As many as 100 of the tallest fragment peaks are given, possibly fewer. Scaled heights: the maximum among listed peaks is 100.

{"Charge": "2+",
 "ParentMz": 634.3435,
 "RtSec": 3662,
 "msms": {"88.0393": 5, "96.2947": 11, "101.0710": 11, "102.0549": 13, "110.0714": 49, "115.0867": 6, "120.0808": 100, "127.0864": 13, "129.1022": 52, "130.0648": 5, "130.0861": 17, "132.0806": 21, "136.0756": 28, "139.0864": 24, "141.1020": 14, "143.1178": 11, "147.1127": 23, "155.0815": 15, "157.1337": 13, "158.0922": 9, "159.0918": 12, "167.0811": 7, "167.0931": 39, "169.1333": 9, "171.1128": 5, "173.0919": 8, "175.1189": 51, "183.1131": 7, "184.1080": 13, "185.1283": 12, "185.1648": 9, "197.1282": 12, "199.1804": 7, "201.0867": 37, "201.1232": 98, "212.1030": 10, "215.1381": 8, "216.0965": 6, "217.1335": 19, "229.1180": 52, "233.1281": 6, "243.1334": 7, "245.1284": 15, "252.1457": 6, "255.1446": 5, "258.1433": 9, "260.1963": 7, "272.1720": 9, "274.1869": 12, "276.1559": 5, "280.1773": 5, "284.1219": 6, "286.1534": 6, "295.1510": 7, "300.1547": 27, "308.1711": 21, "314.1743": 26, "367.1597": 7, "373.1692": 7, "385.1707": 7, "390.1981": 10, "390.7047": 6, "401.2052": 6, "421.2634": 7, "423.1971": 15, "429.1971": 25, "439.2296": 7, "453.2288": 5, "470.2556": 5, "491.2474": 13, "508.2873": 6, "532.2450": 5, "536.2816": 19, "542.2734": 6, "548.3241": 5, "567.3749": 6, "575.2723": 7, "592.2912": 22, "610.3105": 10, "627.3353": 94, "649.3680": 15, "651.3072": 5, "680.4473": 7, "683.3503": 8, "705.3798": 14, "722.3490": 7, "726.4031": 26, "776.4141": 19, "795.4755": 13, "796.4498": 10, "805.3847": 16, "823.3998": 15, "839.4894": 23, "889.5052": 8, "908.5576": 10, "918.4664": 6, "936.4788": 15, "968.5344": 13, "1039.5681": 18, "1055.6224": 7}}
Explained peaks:
120.0808 Imm-F
201.1232 a2
627.3353 y5
229.1180 b2
175.1189 y1
110.0714 Imm-H
300.1547 b3
314.1743 y5^2+
726.4031 y6
429.1971 b4
839.4894 y7
1039.5681 y9
102.0549 Imm-E
968.5344 y8
610.3105 y5-NH3
158.0922 y1-NH3
295.1510 y2-NH3
401.2052 a4
88.0393 a1
Assignment: DIAELVPFAHR
Posterior probability: 0.99
PTMs: none
Molecular formula: C58H90N16O16
Share of listed intensity explained: 41%
Organism: Escherichia coli
Residues the ladder does not order: D1-I2, P7-H10

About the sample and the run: The origin of the sample is Escherichia coli. Enzyme used for proteolysis: trypsin. Run on Q Exactive, fragmented with HCD.